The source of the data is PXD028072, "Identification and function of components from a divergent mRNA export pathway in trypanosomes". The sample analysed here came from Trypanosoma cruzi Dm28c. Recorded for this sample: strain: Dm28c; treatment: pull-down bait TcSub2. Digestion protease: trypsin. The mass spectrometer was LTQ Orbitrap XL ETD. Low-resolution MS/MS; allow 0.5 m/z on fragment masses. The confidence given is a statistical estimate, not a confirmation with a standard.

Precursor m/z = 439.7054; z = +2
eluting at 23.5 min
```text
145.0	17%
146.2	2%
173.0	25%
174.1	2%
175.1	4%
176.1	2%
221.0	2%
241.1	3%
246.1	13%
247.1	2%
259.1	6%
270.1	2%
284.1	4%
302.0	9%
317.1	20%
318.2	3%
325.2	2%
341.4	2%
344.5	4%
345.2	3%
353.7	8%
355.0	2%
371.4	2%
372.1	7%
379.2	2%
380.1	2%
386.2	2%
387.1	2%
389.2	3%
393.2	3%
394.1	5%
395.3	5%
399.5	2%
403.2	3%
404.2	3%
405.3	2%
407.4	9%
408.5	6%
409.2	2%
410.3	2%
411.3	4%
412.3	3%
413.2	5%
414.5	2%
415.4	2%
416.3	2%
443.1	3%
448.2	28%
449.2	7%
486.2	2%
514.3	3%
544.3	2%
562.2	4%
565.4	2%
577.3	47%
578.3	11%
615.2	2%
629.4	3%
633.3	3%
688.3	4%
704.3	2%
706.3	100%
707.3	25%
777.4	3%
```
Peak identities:
175.1	y1
246.1	y2
317.1	y3
448.2	y4
577.3	y5
706.3	y6
777.4	y7
389.2	y7(2+)
173.0	b2
302.0	b3
562.2	b5
633.3	b6
704.3	b7
688.3	y6-H2O
284.1	b3-H2O
413.2	b4-H2O
544.3	b5-H2O
615.2	b6-H2O
145.0	a2
403.2	a4
449.2	y4 isotope
578.3	y5 isotope
707.3	y6 isotope
Match: TAEEMAAR
How sure: confident
Alternatives: n/a
Mods: none
Formula: C34H59N11O14S
Backbone bonds with an ion: 7 of 7
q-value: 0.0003
Source protein: RNA helicase (TCDM_07268, V5BEY7)
Organism: Trypanosoma cruzi
Measured neutral mass: 877.396 Da
Stretches of unproven order: none